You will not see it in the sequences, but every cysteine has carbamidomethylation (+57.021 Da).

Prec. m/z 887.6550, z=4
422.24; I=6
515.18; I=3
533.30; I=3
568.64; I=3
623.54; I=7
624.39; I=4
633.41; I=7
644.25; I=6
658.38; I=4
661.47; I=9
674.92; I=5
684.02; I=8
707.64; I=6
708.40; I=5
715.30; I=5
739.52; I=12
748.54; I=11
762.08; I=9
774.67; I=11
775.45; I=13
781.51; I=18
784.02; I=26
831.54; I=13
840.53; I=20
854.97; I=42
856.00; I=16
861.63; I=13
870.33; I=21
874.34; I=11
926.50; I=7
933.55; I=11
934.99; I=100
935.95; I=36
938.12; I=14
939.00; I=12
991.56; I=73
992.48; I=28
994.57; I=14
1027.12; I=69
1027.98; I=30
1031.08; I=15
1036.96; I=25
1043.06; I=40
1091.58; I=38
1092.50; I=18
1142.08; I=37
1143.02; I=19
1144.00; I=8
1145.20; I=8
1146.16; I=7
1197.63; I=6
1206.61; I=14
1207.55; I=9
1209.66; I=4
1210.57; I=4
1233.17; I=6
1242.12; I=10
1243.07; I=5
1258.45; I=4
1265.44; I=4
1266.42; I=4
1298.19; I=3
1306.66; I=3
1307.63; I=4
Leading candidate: AK[Label:13C(6)15N(2)]LTPGCEAEAETEAICFFVQQFTDMEHNR[Label:13C(6)15N(4)] (highly likely)
Molecular formula: C139[13C]12H229N35[15N]6O51S3
Mass error: -1.8 ppm
Bonds covered: 13 of 29
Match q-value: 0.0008
Protein's organism: Homo sapiens
Order taken from the database: A1-T4, P5-C7, E8-A9, F19-V20, Q21-R30
Labelled peaks: 658.38 [y10++], 781.51 [y12++], 854.97 [y13++], 934.99 [y14++], 991.56 [y15++], 661.47 [y15+++], 1027.12 [y16++], 1091.58 [y17++], 1142.08 [y18++], 1206.61 [y19++], 1242.12 [y20++], 1306.66 [y21++], 938.12 [y23+++], 1043.06 [y26+++], 422.24 [b4], 533.30 [b10++], 1265.44 [b12], 633.41 [b12++], 684.02 [b13++], 748.54 [b14++], 784.02 [b15++], 840.53 [b16++], 1197.63 [y19-H2O++], 1233.17 [y20-H2O++], 831.54 [b16-H2O++], 1266.42 [b12 M+1]

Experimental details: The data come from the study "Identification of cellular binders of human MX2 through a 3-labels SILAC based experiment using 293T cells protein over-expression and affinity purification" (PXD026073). Source species: Homo sapiens. Sample details: strain: 293T; material: cell lysate; extract: streptavidin affinity purification. Protease for the digest: trypsin. Acquired on LTQ Orbitrap Velos. Fragment m/z values are accurate only to about 0.5.